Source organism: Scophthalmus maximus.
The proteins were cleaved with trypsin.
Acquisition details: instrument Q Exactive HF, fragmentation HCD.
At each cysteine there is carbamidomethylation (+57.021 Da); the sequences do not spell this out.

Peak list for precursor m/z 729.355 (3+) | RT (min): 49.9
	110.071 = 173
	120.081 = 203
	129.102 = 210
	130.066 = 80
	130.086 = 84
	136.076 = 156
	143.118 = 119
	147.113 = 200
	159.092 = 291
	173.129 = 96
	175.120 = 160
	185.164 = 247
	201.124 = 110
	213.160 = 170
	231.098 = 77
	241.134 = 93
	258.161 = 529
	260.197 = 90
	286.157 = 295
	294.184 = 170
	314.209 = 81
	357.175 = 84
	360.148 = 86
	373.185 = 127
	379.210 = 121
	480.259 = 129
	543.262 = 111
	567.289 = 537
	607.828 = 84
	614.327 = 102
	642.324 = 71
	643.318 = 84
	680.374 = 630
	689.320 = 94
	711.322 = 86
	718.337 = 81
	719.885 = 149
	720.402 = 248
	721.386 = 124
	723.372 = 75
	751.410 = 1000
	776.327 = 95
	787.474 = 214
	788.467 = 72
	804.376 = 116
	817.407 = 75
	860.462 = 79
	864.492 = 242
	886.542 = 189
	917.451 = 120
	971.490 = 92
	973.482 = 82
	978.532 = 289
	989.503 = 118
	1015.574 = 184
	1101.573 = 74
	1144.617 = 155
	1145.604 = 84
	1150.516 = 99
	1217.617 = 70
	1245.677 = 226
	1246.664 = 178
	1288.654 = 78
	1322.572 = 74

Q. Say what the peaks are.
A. 175.120: y1 | 379.210: y3 | 480.259: y4 | 567.289: y5 | 680.374: y6 | 751.410: y7 | 864.492: y8 | 978.532: y9 | 286.157: b2 | 373.185: b3 | 804.376: b8 | 1322.572: b12 | 1217.617: y11-H2O | 543.262: b5-H2O | 642.324: b6-H2O | 258.161: a2 | 173.129: int. LS-CO | 201.124: int. LS | 120.081: immonium F | 159.092: immonium W

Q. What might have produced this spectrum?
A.
1. WVSTSVSGM[Oxidation]EQNLALSTGFR, confident, 99%

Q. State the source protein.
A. Heme binding protein 2 (hebp2, A0A8D3BK09), residues 41 to 60.

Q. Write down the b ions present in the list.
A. b2, b3, b8 and b12.

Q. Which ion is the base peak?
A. The signal at m/z 751.410 is annotated y7: the last 7 residues (ALSTGFR), charge 1+.